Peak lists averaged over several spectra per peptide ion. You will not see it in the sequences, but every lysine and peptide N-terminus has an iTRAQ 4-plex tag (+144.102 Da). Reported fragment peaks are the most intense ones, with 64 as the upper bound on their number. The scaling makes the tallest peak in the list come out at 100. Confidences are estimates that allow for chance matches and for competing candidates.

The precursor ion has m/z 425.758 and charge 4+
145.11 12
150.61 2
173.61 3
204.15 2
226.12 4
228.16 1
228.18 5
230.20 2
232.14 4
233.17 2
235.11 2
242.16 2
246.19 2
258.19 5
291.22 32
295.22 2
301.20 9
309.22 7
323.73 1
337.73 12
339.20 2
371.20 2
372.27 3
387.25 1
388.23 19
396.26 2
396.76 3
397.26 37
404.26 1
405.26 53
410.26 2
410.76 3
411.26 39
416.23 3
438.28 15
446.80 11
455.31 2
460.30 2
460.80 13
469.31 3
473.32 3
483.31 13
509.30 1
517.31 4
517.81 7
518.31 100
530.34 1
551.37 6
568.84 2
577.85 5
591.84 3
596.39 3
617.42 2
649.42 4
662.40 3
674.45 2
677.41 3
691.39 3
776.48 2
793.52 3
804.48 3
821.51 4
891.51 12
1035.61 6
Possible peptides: {"SLKGFVDFLNK": 0.99}
Modifications: only the fixed ones | Formula: C72[13C]9H130N17[15N]3O19 | Bond coverage: 9 of 10
Matched peaks: tag ion (145.11), a1 (204.15), b1 (232.14), y1 (291.22), b3^2 (309.22), b4^2 (337.73), y2-H2O (387.25), y2-NH3 (388.23), y2 (405.26), b5^2 (411.26), b6^2 (460.80), b7-H2O^2 (509.30), b7^2 (518.31), b8^2 (591.84), b3 (617.42), b4 (674.45), a5 (793.52), b5 (821.51), b7 (1035.61)

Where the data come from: The sample was taken from Plasmodium falciparum. Note that fragmentation was by HCD.